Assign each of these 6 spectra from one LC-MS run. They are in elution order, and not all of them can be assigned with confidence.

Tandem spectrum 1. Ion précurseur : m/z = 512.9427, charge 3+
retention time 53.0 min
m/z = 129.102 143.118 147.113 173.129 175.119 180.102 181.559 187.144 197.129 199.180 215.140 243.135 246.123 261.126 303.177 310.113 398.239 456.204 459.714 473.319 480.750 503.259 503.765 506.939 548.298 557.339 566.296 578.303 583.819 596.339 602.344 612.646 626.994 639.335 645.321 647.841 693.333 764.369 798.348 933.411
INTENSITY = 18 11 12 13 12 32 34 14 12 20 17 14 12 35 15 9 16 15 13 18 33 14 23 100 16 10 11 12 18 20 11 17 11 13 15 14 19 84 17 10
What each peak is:
y1 +R	175.12
y3 +LK(+57.02)	473.32
y9(2+)	548.30
y10(2+) +A	583.82
y11(2+) +Q	647.84
b2 +EL	243.14
y11-NH3(2+)	639.34
b9-H2O	933.41
a2	215.14
precursor-H2O(3+)	506.94
Peptide call: ELQAHGADELLK(+57.02)R
Match probability: 35%
Also possible: none in contention

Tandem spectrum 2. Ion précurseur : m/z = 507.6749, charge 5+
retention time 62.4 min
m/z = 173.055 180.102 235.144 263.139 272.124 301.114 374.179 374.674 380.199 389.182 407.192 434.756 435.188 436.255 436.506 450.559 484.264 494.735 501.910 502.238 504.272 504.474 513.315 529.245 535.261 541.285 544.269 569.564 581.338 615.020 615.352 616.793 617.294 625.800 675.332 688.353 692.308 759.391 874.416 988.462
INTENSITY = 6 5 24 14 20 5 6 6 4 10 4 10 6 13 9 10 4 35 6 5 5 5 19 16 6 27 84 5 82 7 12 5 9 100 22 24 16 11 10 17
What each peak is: -
Peptide call: none found

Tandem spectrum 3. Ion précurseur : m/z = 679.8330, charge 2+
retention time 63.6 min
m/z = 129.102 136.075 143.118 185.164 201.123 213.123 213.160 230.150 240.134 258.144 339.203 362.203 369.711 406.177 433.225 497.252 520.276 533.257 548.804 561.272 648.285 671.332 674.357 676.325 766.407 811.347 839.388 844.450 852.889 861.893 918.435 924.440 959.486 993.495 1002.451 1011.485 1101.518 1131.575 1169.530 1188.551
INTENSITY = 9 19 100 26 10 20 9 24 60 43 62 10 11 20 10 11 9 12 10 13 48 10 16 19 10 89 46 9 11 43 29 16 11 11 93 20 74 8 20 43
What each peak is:
y4	362.20
y7 +NEA	676.33
y8 +Y	839.39
y9 +Y	1002.45
y10 +V	1101.52
y11 +S	1188.55
b2 +(+57.02)-IS	258.14
b4 +VY	520.28
y1-H2O	129.10
b2-H2O	240.13
b3-H2O	339.20
a1	143.12
a2	230.15
immonium Y	136.08
Peptide call: (+57.02)-ISVYYNEATGGK
Match probability: 75%
Also possible: none in contention

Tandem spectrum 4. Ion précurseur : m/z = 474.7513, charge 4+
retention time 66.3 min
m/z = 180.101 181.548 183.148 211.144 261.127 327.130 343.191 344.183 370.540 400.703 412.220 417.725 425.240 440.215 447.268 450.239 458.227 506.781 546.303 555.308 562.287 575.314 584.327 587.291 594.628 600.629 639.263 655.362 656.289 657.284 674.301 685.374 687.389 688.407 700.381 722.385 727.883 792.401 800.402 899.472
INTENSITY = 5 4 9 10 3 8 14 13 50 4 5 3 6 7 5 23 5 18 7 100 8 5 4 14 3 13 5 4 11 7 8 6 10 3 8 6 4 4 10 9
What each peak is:
y3 +SK(+57.02)R	447.27
y4 +H	584.33
y5 +T	685.37
y5(2+)	343.19
y6 +D	800.40
y6(2+)	400.70
y7 +V	899.47
y7(2+)	450.24
y8(2+) +L	506.78
y9(2+) +P	555.31
y9(3+)	370.54
y11(2+) +SL	655.36
b4	458.23
b6 +ES	674.30
y9-H2O(2+)	546.30
b3-H2O	327.13
b4-H2O	440.22
b6-H2O	656.29
LP-CO internal	183.15
LP internal	211.14
PLVD internal	425.24
Peptide call: ETNLESLPLVDTHSK(+57.02)R
Match probability: 70%
Also possible: none in contention

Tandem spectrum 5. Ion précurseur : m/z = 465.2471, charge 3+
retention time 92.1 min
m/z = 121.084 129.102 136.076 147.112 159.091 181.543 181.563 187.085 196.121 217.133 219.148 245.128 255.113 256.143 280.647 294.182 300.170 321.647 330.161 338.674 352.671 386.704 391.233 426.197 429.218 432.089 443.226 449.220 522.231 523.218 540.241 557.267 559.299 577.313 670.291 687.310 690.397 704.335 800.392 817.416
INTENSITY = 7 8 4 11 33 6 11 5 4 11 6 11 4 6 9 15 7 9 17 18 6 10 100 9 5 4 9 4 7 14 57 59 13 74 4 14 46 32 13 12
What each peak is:
y1 +K	147.11
y2 +F	294.18
y3 +P	391.23
y3(2+)	196.12
y4 +W	577.31
y5 +L	690.40
b4	443.23
b5 +N	557.27
b6 +F	704.34
b6(2+)	352.67
b7 +L	817.42
y1-H2O	129.10
y4-H2O	559.30
y4-NH3(2+)	280.65
b4-NH3	426.20
b5-NH3	540.24
b6-NH3	687.31
b7-NH3	800.39
PF-CO internal	217.13
PF internal	245.13
LW internal	300.17
immonium W	159.09
Peptide call: KEANNFLWPFK
Match probability: 99%
Also possible: none in contention
Precursor error: +0.3 ppm
Bond coverage: 7 of 10
Termini: one end was not made by the enzyme

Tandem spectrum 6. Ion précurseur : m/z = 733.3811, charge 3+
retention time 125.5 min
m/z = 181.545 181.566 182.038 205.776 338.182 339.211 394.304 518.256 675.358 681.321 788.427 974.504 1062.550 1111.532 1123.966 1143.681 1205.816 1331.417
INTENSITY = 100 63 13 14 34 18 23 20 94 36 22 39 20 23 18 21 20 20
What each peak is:
y6	675.36
y6(2+)	338.18
y7 +L	788.43
y9 +GE	974.50
b4	518.26
b5 +Y	681.32
b9	1111.53
Peptide call: (+57.02)-SPYLYPLYGLGELPQGFAR
Match probability: 40%
Also possible: none in contention

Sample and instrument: This one is from Mus musculus. Immortalized mouse bone-marrow-derived macrophages were stimulated with hexa-acylated Kdo2-lipid A or tetra-acylated lipid IVa extracellularly, by transfection, or by Pam3CSK4 priming followed by transfection (non-canonical inflammasome stimulation), and profiled by label-free proteomics. These runs are a pilot comparing acyloxyacyl hydrolase (AOAH) knockout and wild-type macrophages under double stimulation with Kdo2-lipid A. Recorded for this sample: strain: immortalized bone-marrow-derived macrophages (iBMDM); material: cells; genotype: wild type; treatment: Pam3CSK4 priming then transfected Kdo2-lipid A (double stimulation); time: 6 h priming then 24 h transfection. Digested with trypsin. These are HCD spectra acquired on LTQ Orbitrap Elite.